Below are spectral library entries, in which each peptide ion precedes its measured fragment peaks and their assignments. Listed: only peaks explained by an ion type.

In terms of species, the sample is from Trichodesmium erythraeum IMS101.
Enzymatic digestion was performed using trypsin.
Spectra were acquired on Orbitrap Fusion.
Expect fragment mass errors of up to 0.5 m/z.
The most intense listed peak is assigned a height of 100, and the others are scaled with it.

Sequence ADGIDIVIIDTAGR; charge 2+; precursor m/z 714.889
- 175.06 | 8 "y1"
- 187.02 | 13 "b2"
- 215.08 | 14 "y2-NH3"
- 232.10 | 8 "y2"
- 244.07 | 29 "b3"
- 286.06 | 27 "y3-NH3"
- 329.08 | 15 "a4"
- 357.08 | 10 "b4"
- 373.07 | 8 "y7²⁺"
- 404.15 | 48 "y4"
- 454.11 | 12 "b5-H2O"
- 472.11 | 12 "b5"
- 519.21 | 17 "y5"
- 632.25 | 42 "y6"
- 633.27 | 9 "y6 M+1"
- 745.30 | 84 "y7"
- 746.32 | 25 "y7 M+1"
- 844.45 | 100 "y8"
- 845.32 | 33 "y8 M+1"
- 957.46 | 32 "y9"
- 958.49 | 10 "y9 M+1"
- 1072.47 | 74 "y10"
- 1073.46 | 30 "y10 M+1"
P(correct): 0.99